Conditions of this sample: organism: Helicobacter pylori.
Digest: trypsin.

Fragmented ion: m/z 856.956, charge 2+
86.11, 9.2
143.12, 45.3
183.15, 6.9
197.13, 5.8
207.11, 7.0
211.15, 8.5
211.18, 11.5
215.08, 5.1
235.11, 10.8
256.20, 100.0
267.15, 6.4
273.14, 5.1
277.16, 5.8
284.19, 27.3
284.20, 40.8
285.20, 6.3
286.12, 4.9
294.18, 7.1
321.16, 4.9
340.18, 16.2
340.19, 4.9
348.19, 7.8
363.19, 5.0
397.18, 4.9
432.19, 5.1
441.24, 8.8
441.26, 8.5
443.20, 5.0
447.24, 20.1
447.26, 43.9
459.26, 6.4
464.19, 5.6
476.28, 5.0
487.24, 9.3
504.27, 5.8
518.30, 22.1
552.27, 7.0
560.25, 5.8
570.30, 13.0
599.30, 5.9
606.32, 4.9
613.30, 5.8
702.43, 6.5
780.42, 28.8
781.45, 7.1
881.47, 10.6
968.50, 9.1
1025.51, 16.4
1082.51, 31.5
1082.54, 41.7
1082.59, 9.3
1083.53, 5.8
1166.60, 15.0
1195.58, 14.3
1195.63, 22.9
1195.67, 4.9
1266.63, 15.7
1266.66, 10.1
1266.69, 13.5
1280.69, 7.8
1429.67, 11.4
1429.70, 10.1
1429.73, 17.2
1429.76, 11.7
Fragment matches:
- 294.18: y2 +FK
- 441.24: y3 +F
- 570.30: y4 +E
- 780.42: y6 +PL
- 881.47: y7 +T
- 968.50: y8 +S
- 1025.51: y9 +G
- 1082.54: y10 +G
- 1195.63: y11 +I
- 1266.69: y12 +A
- 1429.73: y13 +Y
- 284.20: b2 +(+57.02)-LL
- 447.26: b3 +Y
- 518.30: b4 +A
- 504.27: y9-H2O++
- 143.12: a1
- 256.20: a2
- 235.11: int. YA
- 348.19: int. LYA
Candidates, best first:
* (+57.02)-LLYAIGGSTPLEFFK	likely, 70%